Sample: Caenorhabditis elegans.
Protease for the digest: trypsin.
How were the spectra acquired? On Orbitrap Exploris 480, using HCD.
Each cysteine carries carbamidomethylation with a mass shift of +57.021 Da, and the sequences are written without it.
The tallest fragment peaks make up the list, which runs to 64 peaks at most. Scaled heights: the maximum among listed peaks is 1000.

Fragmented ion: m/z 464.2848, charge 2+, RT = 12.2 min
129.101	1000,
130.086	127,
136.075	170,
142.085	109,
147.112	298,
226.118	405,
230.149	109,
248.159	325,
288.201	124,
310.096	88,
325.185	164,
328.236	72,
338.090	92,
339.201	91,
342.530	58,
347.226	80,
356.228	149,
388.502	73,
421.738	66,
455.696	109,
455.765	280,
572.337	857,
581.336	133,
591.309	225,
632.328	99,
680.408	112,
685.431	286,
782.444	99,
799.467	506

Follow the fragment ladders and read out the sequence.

Neutral mass 926.555 Da (precursor m/z 464.2848, 2+).

y series | from C-terminus | start H2O + H+ (19.018):
y1 147.112: +128.094 = K
y2 248.159: +101.047 = T
y3 347.226: +99.067 = V
y5 572.337: +225.111 = perhaps P + Q (order unknown)
y6 685.431: +113.094 = L/I
y7 799.467: +114.036 = N
From the last y ion to the whole peptide (MH+): 128.10 = K

Series: b; read from: N-terminus; start: a proton (1.007):
b? 356.228: +355.221 = a gap that this step does not resolve
b? 581.336: +225.108 = perhaps P + Q (order unknown)
b? 680.408: +99.072 = V
Whole peptide (MH+, less water) minus the last b ion: 229.14 = perhaps K + T (order unknown)

Reading, N- to C-terminus: KNL<gap 225.108>VTK (unresolved stretches are given as masses). Mass does not tell L from I, so L stands for either.

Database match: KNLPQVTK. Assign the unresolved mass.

225.108 = PQ (calculated 225.111)
Peptide mass: 926.555 Da (calculated).

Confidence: secure
Identified fragments: 147.112 y1, 248.159 y2, 347.226 y3, 572.337 y5, 685.431 y6, 799.467 y7, 356.228 b3, 581.336 b5, 680.408 b6, 129.101 y1-H2O, 130.086 y1-NH3, 230.149 y2-H2O, 782.444 y7-NH3, 226.118 b2-NH3, 339.201 b3-NH3, 328.236 a3, 455.765 parent-NH3++, 325.185 int. NLP